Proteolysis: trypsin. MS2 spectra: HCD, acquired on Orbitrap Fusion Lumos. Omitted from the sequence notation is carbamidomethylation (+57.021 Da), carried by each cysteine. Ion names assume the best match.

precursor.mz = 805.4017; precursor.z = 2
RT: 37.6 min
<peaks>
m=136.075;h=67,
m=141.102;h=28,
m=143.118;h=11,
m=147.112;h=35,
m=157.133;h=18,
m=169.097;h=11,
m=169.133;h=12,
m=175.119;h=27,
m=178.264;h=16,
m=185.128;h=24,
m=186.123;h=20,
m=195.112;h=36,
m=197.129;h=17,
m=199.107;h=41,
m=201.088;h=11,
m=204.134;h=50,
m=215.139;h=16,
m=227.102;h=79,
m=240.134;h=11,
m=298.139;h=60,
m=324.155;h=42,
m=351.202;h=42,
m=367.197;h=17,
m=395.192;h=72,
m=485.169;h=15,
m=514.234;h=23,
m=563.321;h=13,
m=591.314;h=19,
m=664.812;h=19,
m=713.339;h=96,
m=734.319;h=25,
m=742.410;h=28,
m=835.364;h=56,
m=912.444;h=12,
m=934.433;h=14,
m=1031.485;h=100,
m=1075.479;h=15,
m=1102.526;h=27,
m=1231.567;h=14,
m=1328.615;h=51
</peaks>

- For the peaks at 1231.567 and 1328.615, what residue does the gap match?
  The residue mass of proline (P) is 97.053, which matches the gap of 97.048.

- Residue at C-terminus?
  Lysine, symbol K.

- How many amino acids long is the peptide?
  The peptide is 15 residues long.

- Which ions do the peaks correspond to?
  imm Y = 136.075 | int AP-CO = 141.102 | y1 = 147.112 | a2 = 157.133 | int AP = 169.097 | int PV-CO = 169.133 | b2 = 185.128 | y2-H2O = 186.123 | int PP = 195.112 | int PV = 197.129 | int PE-CO = 199.107 | int EA = 201.088 | y2 = 204.134 | int PE = 227.102 | int PEA = 298.139 | int PPE = 324.155 | y3 = 351.202 | int APPE = 395.192 | int TGYM(diox) = 485.169 | y4 = 514.234 | int PPEAPV = 591.314 | y12++ = 664.812 | y13++ = 713.339 | y6 = 734.319 | y7 = 835.364 | y8 = 934.433 | y9 = 1031.485 | y10 = 1102.526 | y11 = 1231.567 | y12 = 1328.615

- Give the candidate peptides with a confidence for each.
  {"IAPPEAPVTGYM(diox)FGK": 0.90}

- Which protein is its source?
  Poly [ADP-ribose] polymerase 1 (PARP1, P09874), residues 879 to 893.